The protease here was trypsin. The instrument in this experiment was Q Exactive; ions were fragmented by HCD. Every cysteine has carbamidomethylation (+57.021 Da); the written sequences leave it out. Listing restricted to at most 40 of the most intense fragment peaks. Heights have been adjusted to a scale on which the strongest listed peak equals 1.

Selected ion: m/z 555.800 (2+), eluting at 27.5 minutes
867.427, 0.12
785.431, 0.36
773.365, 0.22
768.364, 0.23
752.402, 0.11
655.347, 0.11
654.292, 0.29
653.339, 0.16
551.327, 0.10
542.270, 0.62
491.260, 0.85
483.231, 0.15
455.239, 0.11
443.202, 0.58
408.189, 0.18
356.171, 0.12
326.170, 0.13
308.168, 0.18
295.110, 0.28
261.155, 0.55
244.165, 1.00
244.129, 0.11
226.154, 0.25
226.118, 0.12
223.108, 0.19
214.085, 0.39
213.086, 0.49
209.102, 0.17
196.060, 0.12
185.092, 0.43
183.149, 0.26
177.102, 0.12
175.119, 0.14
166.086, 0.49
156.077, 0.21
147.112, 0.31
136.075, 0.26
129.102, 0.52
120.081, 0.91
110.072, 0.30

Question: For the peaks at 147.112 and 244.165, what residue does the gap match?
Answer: Peak-to-peak difference 97.053; matches proline (P), residue mass 97.053.

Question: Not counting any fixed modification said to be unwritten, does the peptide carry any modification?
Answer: No, none to report.

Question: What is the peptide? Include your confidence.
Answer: DPISFHAVPK, probability 99%

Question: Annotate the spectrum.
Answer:
| m/z | ion |
|---|---|
| 147.112 | y1 |
| 244.165 | y2 |
| 551.327 | y5 |
| 785.431 | y7 |
| 213.086 | b2 |
| 326.170 | b3 |
| 768.364 | b7 |
| 867.427 | b8 |
| 129.102 | y1-18 |
| 226.154 | y2-18 |
| 185.092 | a2 |
| 209.102 | int HA |
| 356.171 | int FHA |
| 443.202 | int SFHA |
| 455.239 | int FHAV |
| 653.339 | int PISFHA |
| 110.072 | Imm-H |
| 120.081 | Imm-F |

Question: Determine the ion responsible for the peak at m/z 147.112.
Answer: That's y1 at m/z 147.112, in other words the last residue (K), charge 1+.